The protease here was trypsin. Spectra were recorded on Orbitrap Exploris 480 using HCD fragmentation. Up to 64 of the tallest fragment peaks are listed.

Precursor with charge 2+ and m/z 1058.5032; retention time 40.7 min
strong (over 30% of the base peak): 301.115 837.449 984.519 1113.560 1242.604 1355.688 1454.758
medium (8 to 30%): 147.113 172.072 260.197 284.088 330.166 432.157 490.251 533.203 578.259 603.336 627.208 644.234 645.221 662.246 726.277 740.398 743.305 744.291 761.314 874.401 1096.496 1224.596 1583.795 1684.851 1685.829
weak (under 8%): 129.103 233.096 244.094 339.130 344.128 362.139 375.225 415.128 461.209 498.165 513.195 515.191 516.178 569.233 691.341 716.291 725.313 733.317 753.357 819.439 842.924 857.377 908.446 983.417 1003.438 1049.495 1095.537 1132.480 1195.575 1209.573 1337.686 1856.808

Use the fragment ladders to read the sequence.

The uncharged mass of the precursor at m/z 1058.5032 (2+) is 2114.992 Da.

y-ion ladder, read starting at the C-terminus, from H2O plus a proton (19.018):
y1 147.113: +128.095 = K
y2 260.197: +113.084 = L/I
y3 375.225: +115.028 = D
y4 490.251: +115.026 = D
y5 603.336: +113.085 = L/I
y6 740.398: +137.062 = H
y7 837.449: +97.051 = P
y8 984.519: +147.070 = F
y9 1113.560: +129.041 = E
y10 1242.604: +129.044 = E
y11 1355.688: +113.084 = L/I
y12 1454.758: +99.070 = V
y13 1583.795: +129.037 = E
y14 1684.851: +101.056 = T
Final y -> MH+: 431.15 = a gap of unknown composition

b series, read from the N-terminus, starting from a proton (1.007):
b2 172.072: +171.065 = possibly G + N
b3 301.115: +129.043 = E
b4 432.157: +131.042 = M
b5 533.203: +101.046 = T
b6 662.246: +129.043 = E
b7 761.314: +99.068 = V
b8 874.401: +113.087 = L/I
b9 1003.438: +129.037 = E
b10 1132.480: +129.042 = E
b ion 1856.808: +724.328 = a gap of unknown composition
From the final b ion to the full peptide (MH+, water subtracted): 241.18 = possibly K + L/I

Reading, N- to C-terminus: {171.065}EMTEVLEEFPHLDDLK (unresolved stretches are given as masses). L = Leu or Ile.

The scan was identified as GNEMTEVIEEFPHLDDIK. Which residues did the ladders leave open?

Gap 171.065 -> GN (171.064)
Calculated mass 2114.983 Da; observed 2114.992 Da.

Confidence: very strong, 99%
What each peak is: 129.10 = y1-H2O, 147.11 = y1, 172.07 = b2, 233.10 = MT internal, 244.09 = NE internal, 260.20 = y2, 284.09 = b3-NH3, 301.12 = b3, 330.17 = TEV internal, 344.13 = EMT-H2O internal, 362.14 = EMT internal, 375.23 = y3, 415.13 = b4-NH3, 432.16 = b4, 461.21 = MTEV internal, 490.25 = y4, 515.19 = b5-H2O, 516.18 = b5-NH3, 533.20 = b5, 578.26 = PHLDD internal, 603.34 = y5, 644.23 = b6-H2O, 645.22 = b6-NH3, 662.25 = b6, 691.34 = PHLDDI internal, 733.32 = a7, 740.40 = y6, 743.31 = b7-H2O, 744.29 = b7-NH3, 761.31 = b7, 819.44 = y7-H2O, 837.45 = y7, 842.92 = y14++, 857.38 = b8-NH3, 874.40 = b8, 908.45 = y15++, 984.52 = y8, 1003.44 = b9, 1049.50 = p-H2O++, 1113.56 = y9, 1132.48 = b10, 1224.60 = y10-H2O, 1242.60 = y10, 1337.69 = y11-H2O, 1355.69 = y11, 1454.76 = y12, 1583.80 = y13, 1684.85 = y14, 1856.81 = b16